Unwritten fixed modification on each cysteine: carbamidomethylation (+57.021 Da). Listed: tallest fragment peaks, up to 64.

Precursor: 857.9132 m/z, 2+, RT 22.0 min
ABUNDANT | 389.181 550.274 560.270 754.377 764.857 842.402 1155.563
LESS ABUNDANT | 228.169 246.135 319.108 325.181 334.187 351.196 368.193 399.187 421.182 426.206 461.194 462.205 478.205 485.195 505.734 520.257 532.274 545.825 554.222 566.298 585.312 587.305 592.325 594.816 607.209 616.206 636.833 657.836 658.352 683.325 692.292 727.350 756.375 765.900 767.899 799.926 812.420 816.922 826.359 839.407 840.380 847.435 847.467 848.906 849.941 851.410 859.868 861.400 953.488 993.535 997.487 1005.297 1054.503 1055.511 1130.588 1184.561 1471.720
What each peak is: 754.377 [y(6)] | 997.487 [y(9)] | 1054.503 [y(10)] | 1155.563 [y(11)] | 560.270 [b(5)] | 683.325 [y(13)-H2O++] | 727.350 [y(14)-NH3++] | 532.274 [a(5)] | 848.906 [precursor-H2O++]
Potential peptides:
* MISEVTGGVSDTISYR, 0.90
Modifications: none
Elemental formula: C72H119N19O27S
Precursor mass error: -7.3 ppm
Intensity explained: 17%
Bonds covered: 4 of 15
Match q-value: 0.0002
Order not fixed by the main ion series: M1-V5, G8-S10, D11-R16

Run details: The sample material stems from Homo sapiens. Experimental condition: strain: NCI-H295R; treatment: control IgG pull-down; extract: immunoprecipitation. Digested with trypsin. Instrument used: Bruker Daltonics timsTOF series.